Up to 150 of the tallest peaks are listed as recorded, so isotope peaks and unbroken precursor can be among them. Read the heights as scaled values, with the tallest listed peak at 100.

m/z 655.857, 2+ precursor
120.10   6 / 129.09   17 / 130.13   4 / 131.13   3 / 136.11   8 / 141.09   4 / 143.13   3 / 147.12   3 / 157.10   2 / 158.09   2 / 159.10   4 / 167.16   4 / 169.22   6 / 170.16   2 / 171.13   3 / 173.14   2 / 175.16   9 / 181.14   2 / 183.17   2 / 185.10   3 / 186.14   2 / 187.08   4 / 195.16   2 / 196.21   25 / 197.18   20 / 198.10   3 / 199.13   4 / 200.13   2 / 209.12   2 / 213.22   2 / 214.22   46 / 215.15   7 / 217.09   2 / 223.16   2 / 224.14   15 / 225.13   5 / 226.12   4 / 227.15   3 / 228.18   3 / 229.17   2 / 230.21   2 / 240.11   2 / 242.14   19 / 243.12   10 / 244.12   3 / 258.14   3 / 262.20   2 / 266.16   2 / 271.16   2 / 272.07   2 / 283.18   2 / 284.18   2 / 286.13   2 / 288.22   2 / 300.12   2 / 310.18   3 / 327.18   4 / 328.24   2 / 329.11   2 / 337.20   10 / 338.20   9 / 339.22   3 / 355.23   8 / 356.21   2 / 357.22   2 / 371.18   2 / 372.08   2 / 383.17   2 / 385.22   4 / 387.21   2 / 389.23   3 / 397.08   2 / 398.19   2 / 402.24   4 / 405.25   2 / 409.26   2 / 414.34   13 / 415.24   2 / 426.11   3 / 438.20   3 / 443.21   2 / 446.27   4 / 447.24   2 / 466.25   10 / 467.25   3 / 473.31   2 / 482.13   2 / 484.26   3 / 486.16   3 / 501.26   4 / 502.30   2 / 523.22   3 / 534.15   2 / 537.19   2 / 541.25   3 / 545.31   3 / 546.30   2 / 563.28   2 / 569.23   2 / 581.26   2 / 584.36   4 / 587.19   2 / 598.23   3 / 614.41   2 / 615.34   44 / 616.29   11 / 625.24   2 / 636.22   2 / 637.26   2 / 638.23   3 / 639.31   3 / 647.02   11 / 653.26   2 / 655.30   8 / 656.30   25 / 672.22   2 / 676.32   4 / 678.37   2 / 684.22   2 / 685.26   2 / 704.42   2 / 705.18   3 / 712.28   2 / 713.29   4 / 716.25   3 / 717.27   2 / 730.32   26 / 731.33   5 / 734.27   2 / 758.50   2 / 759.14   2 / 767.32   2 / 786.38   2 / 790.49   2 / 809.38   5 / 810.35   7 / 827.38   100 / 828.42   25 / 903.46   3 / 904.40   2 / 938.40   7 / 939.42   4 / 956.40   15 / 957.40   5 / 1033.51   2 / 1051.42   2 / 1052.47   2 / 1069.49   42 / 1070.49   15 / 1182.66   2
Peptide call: QILEPN[+0.9840]NVNLR
ID confidence: 0.85
Other candidates: QILEPNN[+0.9840]VNLR [0.15]
Modifications: deamidation on N6 | Molecular formula: C56H95N17O19 | Calculated monoisotopic mass: 1309.6990 Da | Order not fixed by the main ion series: none
Peak identities, taking the likeliest candidate:
y1-NH3	158.09
y1	175.16
a2	214.22
b2-H2O	224.14
b2	242.14
y2-NH3	271.16
y2	288.22
a3	327.18
b3-H2O	337.20
b3	355.23
b3 M+1	356.21
y3-NH3	385.22
y3	402.24
y7++	414.34
b4-H2O	466.25
y4	501.26
y4 M+1	502.30
y5	615.34
y5 M+1	616.29
precursor-H2O++	647.02
y6-NH3	713.29
y6	730.32
y6 M+1	731.33
y7	827.38
y7 M+1	828.42
y8-H2O	938.40
y8	956.40
y8 M+1	957.40
y9-NH3	1052.47
y9	1069.49
y9 M+1	1070.49
y10	1182.66

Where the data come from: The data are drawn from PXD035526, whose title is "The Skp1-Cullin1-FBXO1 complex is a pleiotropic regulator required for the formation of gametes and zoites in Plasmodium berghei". The sample derives from Plasmodium berghei anka. Sample details: strain: ANKA; extract: anti-HA co-immunoprecipitation. Low-resolution MS/MS; allow 0.5 m/z on fragment masses.